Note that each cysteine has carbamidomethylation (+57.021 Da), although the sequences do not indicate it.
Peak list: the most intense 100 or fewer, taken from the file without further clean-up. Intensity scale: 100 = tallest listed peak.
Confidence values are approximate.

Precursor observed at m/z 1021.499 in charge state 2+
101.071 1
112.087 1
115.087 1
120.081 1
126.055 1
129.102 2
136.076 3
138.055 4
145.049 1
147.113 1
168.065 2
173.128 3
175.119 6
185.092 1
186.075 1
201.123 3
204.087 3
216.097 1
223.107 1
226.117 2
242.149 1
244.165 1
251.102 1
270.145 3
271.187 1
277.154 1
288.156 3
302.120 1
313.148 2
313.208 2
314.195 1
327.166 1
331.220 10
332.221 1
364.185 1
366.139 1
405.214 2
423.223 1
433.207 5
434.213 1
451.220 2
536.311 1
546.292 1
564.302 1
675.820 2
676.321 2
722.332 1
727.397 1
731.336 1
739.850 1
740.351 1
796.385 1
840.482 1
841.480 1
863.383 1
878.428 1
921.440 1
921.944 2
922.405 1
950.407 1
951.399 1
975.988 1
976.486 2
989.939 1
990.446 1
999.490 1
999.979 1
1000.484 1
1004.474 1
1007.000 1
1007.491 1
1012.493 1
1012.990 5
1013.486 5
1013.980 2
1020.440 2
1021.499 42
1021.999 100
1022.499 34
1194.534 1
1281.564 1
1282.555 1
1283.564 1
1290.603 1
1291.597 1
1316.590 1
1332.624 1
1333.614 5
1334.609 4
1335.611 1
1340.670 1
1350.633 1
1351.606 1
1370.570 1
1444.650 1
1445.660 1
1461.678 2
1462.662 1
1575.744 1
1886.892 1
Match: SISYIQPNTVCFWDRR
Est. probability: 90%
PTMs: only the fixed ones; Formula: C91H136N26O26S; Monoisotopic mass: 2040.9840 Da; Taxon: Mus musculus
Annotated peaks: immonium Q at 101.071, immonium R-NH3 at 112.087, immonium F at 120.081, immonium Y at 136.076, a2 at 173.128, y1 at 175.119, b2 at 201.123, int NT at 216.097, int SY-CO at 223.107, int QP at 226.117, int IQ at 242.149, int SY at 251.102, b3-H2O at 270.145, int YI at 277.154, b3 at 288.156, int PNT at 313.148, y2-H2O at 313.208, y2-NH3 at 314.195, y2 at 331.220, y2 isotope at 332.221, int ISY at 364.185, int YIQ at 405.214, a4 at 423.223, b4-H2O at 433.207, b4-H2O isotope at 434.213, b4 at 451.220, b5-H2O at 546.292, b5 at 564.302, y10++ at 675.820, y10++ isotope at 676.321, y11-NH3++ at 731.336, y11++ at 739.850, y11++ isotope at 740.351, y12++ at 796.385, y14++ at 921.440, y6-NH3 at 922.405, parent-H2O++ at 1012.493, parent-NH3++ at 1012.990, parent-NH3++ isotope at 1013.486, parent-NH3++ 2nd isotope at 1013.980, parent++ at 1021.499, parent++ isotope at 1021.999, parent++ 2nd isotope at 1022.499, y10-H2O at 1332.624, y10-NH3 at 1333.614, y10-NH3 isotope at 1334.609, y10-NH3 2nd isotope at 1335.611, y10 at 1350.633, y11-NH3 at 1461.678
Probably mixed in: KPSLVSDLPWEGASPQSPSFSGSEDSGSPK (3+), giving y1 at 147.113, y2 at 244.165, b7 at 727.397, b8 at 840.482, y10 at 950.407, y13 at 1281.564

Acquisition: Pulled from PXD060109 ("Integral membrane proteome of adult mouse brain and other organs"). Sample species: Mus musculus. The proteins were cleaved with trypsin.